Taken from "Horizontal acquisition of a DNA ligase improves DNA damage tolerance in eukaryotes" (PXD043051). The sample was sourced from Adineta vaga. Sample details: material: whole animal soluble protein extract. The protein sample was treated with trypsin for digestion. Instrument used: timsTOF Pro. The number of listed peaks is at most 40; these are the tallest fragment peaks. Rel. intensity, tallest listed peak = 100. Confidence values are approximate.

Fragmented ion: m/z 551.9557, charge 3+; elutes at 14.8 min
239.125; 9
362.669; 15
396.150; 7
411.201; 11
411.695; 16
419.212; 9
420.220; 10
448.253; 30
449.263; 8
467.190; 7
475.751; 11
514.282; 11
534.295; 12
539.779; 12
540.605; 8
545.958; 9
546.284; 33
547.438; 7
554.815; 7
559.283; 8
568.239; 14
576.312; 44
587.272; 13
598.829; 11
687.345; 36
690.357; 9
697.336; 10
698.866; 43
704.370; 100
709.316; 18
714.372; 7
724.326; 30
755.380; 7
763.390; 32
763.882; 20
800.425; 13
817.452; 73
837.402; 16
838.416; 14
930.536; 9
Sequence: IHTEENLIQQTTAR
Conf.: fairly confident
Modified residues: none
Formula: C69H116N22O25
Calculated mass: 1652.8482 Da
Matched intensity: 60%
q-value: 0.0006
Neutral mass: 1652.845 Da
Stretches of unproven order: I1-N6, T11-R14
Peaks accounted for: b6²⁺ at 362.669, b7²⁺ at 419.212, y4 at 448.253, b8²⁺ at 475.751, y9-NH3²⁺ at 514.282, b9²⁺ at 539.779, precursor-H2O³⁺ at 545.958, precursor-NH3³⁺ at 546.284, y5-NH3 at 559.283, y5 at 576.312, y6-NH3 at 687.345, y6 at 704.370, b6 at 724.326, y7-NH3 at 800.425, y7 at 817.452, b7 at 837.402, y8 at 930.536